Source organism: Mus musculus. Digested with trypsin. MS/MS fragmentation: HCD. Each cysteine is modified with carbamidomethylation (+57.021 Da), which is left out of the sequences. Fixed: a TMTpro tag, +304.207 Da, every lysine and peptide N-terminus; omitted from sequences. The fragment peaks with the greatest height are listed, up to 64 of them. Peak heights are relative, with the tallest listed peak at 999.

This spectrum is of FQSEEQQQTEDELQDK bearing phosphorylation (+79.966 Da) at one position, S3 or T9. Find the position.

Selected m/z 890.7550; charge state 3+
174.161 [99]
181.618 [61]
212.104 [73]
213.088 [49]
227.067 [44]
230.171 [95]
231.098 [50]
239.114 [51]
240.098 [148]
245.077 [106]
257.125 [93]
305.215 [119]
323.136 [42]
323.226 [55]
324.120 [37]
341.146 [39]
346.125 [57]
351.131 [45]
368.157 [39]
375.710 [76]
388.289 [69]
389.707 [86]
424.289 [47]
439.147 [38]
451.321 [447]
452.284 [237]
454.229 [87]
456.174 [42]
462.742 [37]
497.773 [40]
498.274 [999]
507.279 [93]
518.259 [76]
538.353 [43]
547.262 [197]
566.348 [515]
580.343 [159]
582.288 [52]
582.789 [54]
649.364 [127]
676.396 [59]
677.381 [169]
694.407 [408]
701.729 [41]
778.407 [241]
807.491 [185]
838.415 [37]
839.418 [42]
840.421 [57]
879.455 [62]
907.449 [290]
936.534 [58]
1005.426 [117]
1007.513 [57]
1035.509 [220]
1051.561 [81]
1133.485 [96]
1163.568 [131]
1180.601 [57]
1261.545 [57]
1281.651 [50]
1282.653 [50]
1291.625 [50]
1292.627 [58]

On the basis of b5 at 1005.426, b6 at 1133.485 and b7 at 1261.545, the site that fits is S3, not T9. The modified residue is S3: FQS[Phospho]EEQQQTEDELQDK.

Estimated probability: 99%
Labelled peaks: 213.09 int. TE-H2O | 227.07 int. ED-H2O | 231.10 int. TE | 245.08 int. ED | 257.13 int. QQ | 305.22 cleaved tag | 346.13 int. TED | 424.29 a1 | 451.32 y1 | 452.28 b1 | 566.35 y2 | 580.34 b2 | 582.29 y7-NH3++ | 582.79 y7-NH3++ M+1 | 649.36 b3-H3PO4 | 676.40 y3-H2O | 677.38 y3-NH3 | 694.41 y3 | 778.41 b4-H3PO4 | 807.49 y4 | 907.45 b5-H3PO4 | 936.53 y5 | 1005.43 b5 | 1035.51 b6-H3PO4 | 1051.56 y6 | 1133.49 b6 | 1163.57 b7-H3PO4 | 1180.60 y7 | 1261.55 b7 | 1281.65 y8 | 1282.65 y8 M+1 | 1291.63 b8-H3PO4 | 1292.63 b8-H3PO4 M+1